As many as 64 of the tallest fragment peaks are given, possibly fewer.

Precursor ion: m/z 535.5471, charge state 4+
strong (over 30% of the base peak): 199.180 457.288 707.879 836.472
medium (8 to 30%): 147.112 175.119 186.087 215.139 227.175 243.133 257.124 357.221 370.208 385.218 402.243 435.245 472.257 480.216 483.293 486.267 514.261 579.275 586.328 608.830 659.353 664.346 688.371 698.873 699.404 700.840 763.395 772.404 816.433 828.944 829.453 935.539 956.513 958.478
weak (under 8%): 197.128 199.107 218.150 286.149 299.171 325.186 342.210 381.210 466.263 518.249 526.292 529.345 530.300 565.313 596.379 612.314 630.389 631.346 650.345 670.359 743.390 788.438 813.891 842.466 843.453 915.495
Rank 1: ILAGQIEPTSGHVHLEPGKR
Conf.: 99%
Modifications: none
Molecular formula: C94H155N29O28
Matched intensity: 63%
Backbone bonds with an ion: 12 of 19
Measured neutral mass: 2138.159 Da
Fragment assignments:
- 175.119: y1
- 186.087: int(GQ)
- 199.107: int(PT)
- 199.180: a2
- 215.139: int(IE-CO)
- 227.175: b2
- 243.133: int(IE)
- 257.124: int(AGQ)
- 299.171: int(GQI)
- 370.208: int(LAGQ)
- 457.288: y4
- 466.263: b5-NH3
- 472.257: y13(3+)
- 480.216: int(PTSGH)
- 483.293: b5
- 565.313: y10(2+)
- 586.328: y5
- 596.379: b6
- 608.830: y11(2+)
- 650.345: y12-H2O(2+)
- 659.353: y12(2+)
- 698.873: y13-H2O(2+)
- 707.879: y13(2+)
- 763.395: y14-H2O(2+)
- 772.404: y14(2+)
- 828.944: y15(2+)
- 829.453: y15(2+) isotope
- 836.472: y7
- 935.539: y8
Probably co-isolated: VSGPHPAGLVGTQINR, charge 3, m/z 534.96; its peaks: y3 402.243, y4 530.300, y5 631.346, y6 688.371, b9 816.433

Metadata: Sampled organism(s): Maribacter sp. MAR_2009_72. Digestion of the proteins employed trypsin. The measurements used Q Exactive HF as the mass spectrometer and HCD for fragmentation.